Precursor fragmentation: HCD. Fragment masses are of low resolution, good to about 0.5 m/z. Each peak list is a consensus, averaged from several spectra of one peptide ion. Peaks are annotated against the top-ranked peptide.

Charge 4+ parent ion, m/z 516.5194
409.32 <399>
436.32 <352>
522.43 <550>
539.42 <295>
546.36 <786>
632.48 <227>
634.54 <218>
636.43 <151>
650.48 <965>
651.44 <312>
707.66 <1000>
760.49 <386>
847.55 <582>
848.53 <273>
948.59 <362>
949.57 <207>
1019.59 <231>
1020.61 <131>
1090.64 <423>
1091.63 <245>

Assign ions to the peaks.
b4 (409.32), b5 (522.43), y4 (546.36), b6-H2O (632.48), b6 (650.48), b6 isotope (651.44), y13 2+ (707.66), y6 (760.49), y7 (847.55), y7 isotope (848.53), y8 (948.59), y8 isotope (949.57), y9 (1019.59), y9 isotope (1020.61), y10 (1090.64), y10 isotope (1091.63)

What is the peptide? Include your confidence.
{"TLHGLQPPEAATSTLFHDK": "99%"}

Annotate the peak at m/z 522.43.
The peak at m/z 522.43 comes from b5, that is, the first 5 residues (TLHGL), charge 1+.

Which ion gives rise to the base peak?
The peak at m/z 707.66 is the ion y13 2+, which here means the last 13 residues (PPEAATSTLFHDK), charge 2+.

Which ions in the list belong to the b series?
b4, b5 and b6.